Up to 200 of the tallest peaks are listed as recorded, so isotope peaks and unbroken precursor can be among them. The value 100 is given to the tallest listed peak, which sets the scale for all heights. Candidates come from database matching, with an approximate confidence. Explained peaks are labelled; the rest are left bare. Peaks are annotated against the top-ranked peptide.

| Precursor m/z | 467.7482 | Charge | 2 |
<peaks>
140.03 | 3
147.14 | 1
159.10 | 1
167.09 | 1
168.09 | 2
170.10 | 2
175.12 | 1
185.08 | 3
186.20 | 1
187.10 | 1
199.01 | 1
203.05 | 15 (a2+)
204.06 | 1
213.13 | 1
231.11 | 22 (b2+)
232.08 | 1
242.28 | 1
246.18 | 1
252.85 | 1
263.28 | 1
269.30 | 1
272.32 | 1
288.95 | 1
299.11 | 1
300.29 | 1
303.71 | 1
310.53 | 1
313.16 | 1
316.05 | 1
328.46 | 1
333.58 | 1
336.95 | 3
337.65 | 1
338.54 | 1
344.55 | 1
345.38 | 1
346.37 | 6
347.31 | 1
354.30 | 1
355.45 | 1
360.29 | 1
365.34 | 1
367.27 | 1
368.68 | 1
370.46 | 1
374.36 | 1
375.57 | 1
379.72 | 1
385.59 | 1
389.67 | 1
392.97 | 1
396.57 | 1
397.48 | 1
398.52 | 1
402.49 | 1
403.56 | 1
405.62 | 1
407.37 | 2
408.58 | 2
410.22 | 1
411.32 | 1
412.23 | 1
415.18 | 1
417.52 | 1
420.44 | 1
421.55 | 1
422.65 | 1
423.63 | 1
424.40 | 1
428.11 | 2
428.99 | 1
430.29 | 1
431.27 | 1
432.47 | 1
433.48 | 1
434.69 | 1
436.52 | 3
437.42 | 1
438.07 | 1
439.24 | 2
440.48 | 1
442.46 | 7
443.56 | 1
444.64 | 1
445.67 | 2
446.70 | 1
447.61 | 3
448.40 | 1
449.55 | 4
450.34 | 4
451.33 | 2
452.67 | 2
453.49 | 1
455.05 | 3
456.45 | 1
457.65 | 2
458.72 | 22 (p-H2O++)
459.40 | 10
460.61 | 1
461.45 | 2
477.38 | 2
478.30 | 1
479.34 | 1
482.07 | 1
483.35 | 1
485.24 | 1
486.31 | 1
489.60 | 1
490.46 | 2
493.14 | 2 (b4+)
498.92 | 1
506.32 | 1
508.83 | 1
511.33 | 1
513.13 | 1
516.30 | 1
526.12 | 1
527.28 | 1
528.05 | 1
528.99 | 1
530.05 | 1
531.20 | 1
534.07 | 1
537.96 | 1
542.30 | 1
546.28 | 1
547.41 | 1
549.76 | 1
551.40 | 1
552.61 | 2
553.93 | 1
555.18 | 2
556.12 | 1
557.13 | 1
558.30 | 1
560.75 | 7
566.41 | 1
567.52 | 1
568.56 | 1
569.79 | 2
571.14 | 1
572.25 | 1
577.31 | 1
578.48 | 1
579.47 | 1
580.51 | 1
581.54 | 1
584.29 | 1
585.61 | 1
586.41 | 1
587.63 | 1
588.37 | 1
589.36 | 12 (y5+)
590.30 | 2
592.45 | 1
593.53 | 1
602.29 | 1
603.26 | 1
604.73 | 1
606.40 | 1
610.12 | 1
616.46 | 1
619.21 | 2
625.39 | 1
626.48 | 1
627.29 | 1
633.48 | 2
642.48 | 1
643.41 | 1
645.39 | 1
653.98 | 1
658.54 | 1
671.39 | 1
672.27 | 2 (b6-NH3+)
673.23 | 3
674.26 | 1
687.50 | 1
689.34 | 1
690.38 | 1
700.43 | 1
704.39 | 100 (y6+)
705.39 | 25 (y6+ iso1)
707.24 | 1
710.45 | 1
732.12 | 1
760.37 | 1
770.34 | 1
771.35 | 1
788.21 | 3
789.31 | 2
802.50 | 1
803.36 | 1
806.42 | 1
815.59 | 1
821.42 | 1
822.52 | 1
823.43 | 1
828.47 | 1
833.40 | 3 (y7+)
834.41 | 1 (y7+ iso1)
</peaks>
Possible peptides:
1) TEDFPVVK (very strong, 99%)
Formula: C43H67N9O14
Intensity explained: 49%
Bonds covered: 4 of 7
Protein: Endoplasmic reticulum resident protein 29 (BEMITA_LOCUS688, A0A9P0A0Y6)
Location: 99-106
Precursor neutral mass: 933.482 Da
Order not fixed by the main ion series: P5-K8

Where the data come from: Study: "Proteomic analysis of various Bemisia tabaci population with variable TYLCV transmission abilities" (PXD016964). The sample material stems from Bemisia tabaci. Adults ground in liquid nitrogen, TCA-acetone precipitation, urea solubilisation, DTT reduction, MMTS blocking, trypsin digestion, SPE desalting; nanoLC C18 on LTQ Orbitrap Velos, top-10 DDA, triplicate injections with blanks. Sample details: material: whole adult insects; medium: cotton seedlings. The peptides result from digestion with trypsin. The measurements were made on LTQ Orbitrap Velos. Low-resolution MS/MS; allow 0.5 m/z on fragment masses.